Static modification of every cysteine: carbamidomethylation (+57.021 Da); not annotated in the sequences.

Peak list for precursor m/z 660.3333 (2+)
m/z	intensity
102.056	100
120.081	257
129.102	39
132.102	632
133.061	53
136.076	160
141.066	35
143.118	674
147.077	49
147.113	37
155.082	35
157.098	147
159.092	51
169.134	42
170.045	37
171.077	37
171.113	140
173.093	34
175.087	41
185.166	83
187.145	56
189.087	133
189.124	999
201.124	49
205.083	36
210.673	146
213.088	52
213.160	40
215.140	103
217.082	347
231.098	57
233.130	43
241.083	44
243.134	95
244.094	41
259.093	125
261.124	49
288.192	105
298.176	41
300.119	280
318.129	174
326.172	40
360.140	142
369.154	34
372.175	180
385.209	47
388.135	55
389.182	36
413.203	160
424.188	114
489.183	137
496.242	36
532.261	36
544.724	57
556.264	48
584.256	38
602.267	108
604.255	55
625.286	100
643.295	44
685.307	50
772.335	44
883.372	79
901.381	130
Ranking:
* SETITEEELVGL - 99%
Theoretical neutral mass: 1318.6504 Da | Error: +1.3 ppm | Cleavages seen: 6 of 11 | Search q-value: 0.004 | From protein: Carbonyl reductase [NADPH] 1 (CBR1, P16152) | Location: 160-171 | Organism: Homo sapiens | Measured neutral mass: 1318.652 Da
Identified fragments: 102.06 (imm(E)); 129.10 (internal-VG-CO); 132.10 (y1); 157.10 (internal-VG); 171.11 (y2-H2O); 185.17 (internal-LV-CO); 187.15 (internal-TI-CO); 189.09 (a2); 189.12 (y2); 213.09 (internal-ET-H2O); 213.16 (internal-LV); 215.14 (internal-TI); 217.08 (b2); 231.10 (internal-ET); 241.08 (internal-EE-H2O); 243.13 (internal-EL); 259.09 (internal-EE); 288.19 (y3); 300.12 (b3-H2O); 318.13 (b3); 360.14 (internal-TEE); 372.18 (internal-EEL); 388.14 (internal-EEE); 413.20 (b4-H2O); 489.18 (internal-TEEE); 532.26 (b5); 643.30 (b6-H2O); 772.34 (b7-H2O); 901.38 (b8-H2O)

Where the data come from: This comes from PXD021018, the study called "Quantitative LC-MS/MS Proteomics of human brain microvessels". Species of origin: Homo sapiens. Experimental condition: material: brain microvessels; extract: tryptic peptides (FASP). Enzyme: trypsin. Instrument used: Q Exactive HF. Fragmentation used: HCD.